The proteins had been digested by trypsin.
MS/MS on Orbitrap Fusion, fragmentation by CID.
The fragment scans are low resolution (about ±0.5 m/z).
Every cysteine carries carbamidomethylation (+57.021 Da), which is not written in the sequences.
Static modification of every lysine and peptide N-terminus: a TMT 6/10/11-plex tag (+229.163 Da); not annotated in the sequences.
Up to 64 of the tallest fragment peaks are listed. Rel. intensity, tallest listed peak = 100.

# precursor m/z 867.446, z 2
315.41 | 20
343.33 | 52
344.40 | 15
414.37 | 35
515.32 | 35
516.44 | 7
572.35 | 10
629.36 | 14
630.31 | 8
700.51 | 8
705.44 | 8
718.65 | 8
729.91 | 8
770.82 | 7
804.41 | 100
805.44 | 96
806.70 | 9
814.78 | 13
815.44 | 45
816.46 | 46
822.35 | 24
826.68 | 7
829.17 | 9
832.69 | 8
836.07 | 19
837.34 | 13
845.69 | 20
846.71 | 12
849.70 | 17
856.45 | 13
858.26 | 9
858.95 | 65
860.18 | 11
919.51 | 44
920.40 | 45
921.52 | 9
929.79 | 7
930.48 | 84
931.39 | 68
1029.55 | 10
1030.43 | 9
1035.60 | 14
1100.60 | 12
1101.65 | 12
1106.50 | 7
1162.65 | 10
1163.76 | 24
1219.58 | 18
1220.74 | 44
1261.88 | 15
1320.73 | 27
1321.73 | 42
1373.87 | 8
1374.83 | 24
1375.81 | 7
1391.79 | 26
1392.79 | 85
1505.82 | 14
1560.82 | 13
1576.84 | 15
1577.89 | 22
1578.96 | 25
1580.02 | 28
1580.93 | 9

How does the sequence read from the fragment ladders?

The precursor at m/z 867.446 with charge 2+ has a neutral mass of 1732.877 Da.

Take water plus a proton (19.018) as the start and read the y series from the C-terminus:
y? 705.44: +686.42 = an unread stretch
y? 804.41: +98.97 = V
y? 919.51: +115.10 = D
y? 1162.65: +243.14 = a gap that fits D + Q, or E + N, or G + W, or R + S (order open)
y? 1219.58: +56.93 = G
y? 1320.73: +101.15 = T
y? 1391.79: +71.06 = A
End of the y ladder to MH+: 342.09 = L/I with the terminal +229.16

We read the b series from the N-terminus, starting from a proton (1.007):
b1 343.33: +342.32 = L/I with the terminal +229.16
b2 414.37: +71.04 = A
b3 515.32: +100.95 = T
b4 572.35: +57.03 = G
b5 629.36: +57.01 = G
b6 700.51: +71.15 = A
b7 815.44: +114.93 = D
b8 930.48: +115.04 = D
b9 1029.55: +99.07 = V
b10 1100.60: +71.05 = A
b12 1373.87: +273.27 = a gap that fits C(+57.02) + L/I, or S + W (order open)
What is left from the last b ion to MH+ less water: 342.00 = a gap that fits R + W (order open)

Reading, N- to C-terminus: LATGGADDVA[273.27 Da][342.00 Da] (unresolved stretches are given as masses). L = Leu or Ile.

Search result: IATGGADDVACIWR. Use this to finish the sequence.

Gap 273.27 -> C[Carbamidomethyl]I (273.115)
Gap 342.00 -> WR (342.180)
The peptide's calculated mass is 1732.877 Da.

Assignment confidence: 0.99
Matched peaks:
  315.41 a1
  343.33 b1
  414.37 b2
  515.32 b3
  516.44 b3+i
  572.35 b4
  629.36 b5
  700.51 b6
  705.44 y5
  804.41 y6
  815.44 b7
  919.51 y7
  930.48 b8
  1029.55 b9
  1100.60 b10
  1162.65 y10
  1219.58 y11
  1320.73 y12
  1373.87 b12
  1391.79 y13